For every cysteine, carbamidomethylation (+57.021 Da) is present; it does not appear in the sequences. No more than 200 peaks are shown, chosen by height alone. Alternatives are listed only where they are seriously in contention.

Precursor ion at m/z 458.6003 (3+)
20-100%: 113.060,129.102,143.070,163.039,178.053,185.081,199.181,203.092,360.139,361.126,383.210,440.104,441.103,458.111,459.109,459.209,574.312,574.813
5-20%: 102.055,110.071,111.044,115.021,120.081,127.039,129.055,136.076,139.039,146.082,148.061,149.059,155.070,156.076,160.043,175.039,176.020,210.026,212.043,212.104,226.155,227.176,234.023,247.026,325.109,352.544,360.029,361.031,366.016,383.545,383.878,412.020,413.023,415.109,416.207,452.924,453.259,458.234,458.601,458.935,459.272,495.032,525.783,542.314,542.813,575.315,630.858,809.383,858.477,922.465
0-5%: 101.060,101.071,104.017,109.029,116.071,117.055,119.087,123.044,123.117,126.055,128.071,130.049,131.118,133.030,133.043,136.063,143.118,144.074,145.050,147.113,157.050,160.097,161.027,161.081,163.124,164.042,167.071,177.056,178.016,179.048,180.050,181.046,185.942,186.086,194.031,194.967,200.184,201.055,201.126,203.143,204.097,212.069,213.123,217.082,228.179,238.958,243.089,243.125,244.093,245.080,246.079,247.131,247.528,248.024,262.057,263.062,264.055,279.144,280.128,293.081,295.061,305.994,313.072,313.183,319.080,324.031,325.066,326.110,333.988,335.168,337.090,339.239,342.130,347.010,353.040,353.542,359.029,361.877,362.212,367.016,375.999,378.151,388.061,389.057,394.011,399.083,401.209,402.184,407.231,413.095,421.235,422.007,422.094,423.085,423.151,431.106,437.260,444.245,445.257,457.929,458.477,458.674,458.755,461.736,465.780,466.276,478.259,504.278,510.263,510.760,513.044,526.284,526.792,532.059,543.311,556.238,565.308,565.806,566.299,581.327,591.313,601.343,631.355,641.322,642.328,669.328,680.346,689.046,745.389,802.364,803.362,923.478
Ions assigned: 147.113 (y1), 680.346 (y5), 809.383 (y6), 922.465 (y7), 461.736 (y7++), 525.783 (y8++), 574.312 (y9++), 383.210 (y9+++), 630.858 (y10++), 227.176 (b2), 129.102 (y1-H2O), 745.389 (y6-CH4SO), 542.314 (y9-CH4SO++), 565.308 (y9-H2O++), 199.181 (a2), 452.924 (prec-NH3+++), 458.601 (prec+++), 339.239 (int LPK), 102.055 (immonium E), 200.184 (a2 iso1), 228.179 (b2 iso1), 383.545 (y9+++ iso1), 383.878 (y9+++ iso2), 453.259 (prec-NH3+++ iso1), 458.935 (prec+++ iso1), 459.272 (prec+++ iso2), 526.284 (y8++ iso1), 542.813 (y9-CH4SO++ iso1), 543.311 (y9-CH4SO++ iso2), 565.806 (y9-H2O++ iso1), 574.813 (y9++ iso1), 575.315 (y9++ iso2), 631.355 (y10++ iso1)
Best hit: LLPKIETM(+15.99)REK, very strong, 99%
Mods: oxidation on M8
Calculated mass: 1372.7748 Da
Backbone bonds with an ion: 7 of 10
Order not fixed by the main ion series: T7-E10

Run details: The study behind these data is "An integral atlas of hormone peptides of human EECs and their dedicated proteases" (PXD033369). Sample: Homo sapiens. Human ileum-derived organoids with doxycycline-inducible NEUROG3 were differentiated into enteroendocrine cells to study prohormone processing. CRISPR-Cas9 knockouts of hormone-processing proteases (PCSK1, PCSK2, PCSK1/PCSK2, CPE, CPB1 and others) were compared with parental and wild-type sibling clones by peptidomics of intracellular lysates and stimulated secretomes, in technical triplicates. The sample: genotype: CPE knockout. The samples were not digested with a protease. Recorded on Orbitrap Exploris 480.